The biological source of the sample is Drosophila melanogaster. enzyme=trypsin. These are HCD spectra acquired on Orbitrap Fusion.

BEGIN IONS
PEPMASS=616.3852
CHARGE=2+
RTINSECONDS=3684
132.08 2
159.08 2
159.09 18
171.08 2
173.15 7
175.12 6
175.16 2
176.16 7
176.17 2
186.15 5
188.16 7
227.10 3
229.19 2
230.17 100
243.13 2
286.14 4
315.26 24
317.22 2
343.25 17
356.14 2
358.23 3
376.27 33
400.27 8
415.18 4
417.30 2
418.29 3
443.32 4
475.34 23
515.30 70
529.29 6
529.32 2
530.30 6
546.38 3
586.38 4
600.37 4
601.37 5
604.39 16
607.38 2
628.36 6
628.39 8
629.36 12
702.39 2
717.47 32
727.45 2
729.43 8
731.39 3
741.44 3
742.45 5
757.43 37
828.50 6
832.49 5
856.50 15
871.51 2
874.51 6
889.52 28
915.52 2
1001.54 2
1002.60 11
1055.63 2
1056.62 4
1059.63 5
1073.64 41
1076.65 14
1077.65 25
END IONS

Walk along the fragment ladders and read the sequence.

A neutral mass of 1230.756 Da follows from the precursor at m/z 616.3852 with charge 2+.

y series, read from the C-terminus, beginning at water plus a proton (19.018):
y1 376.27: +357.25 = K(+229.16)
y2 475.34: +99.07 = V
y3 604.39: +129.05 = E
y4 717.47: +113.08 = L/I
y5 832.49: +115.02 = D
y6 889.52: +57.03 = G
Between the last y ion and the whole peptide (MH+): 342.24 = L/I with the terminal +229.16

b ions, from the N-terminus, starting at a proton (1.007):
b1 343.25: +342.24 = L/I with the terminal +229.16
b2 400.27: +57.02 = G
b3 515.30: +115.03 = D
b4 628.39: +113.09 = L/I
b5 757.43: +129.04 = E
b6 856.50: +99.07 = V
Step from the last b ion to MH+ less water: 357.25 = K(+229.16)

The sequence assigned to this spectrum is [TMT6plex]-IGDIEVK[TMT6plex], and its computed mass is 1230.759 Da. The mass differences alone cannot distinguish L from I.

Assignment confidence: 99%
Fragment matches: 230.17 (tag ion) | 243.13 (internal-IE) | 286.14 (internal-GDI) | 315.26 (a1) | 343.25 (b1) | 376.27 (y1) | 400.27 (b2) | 415.18 (internal-GDIE) | 475.34 (y2) | 515.30 (b3) | 586.38 (y3-18) | 604.39 (y3) | 607.38 (precursor-18^2) | 628.39 (b4) | 717.47 (y4) | 729.43 (a5) | 757.43 (b5) | 828.50 (a6) | 832.49 (y5) | 856.50 (b6) | 871.51 (y6-18) | 889.52 (y6)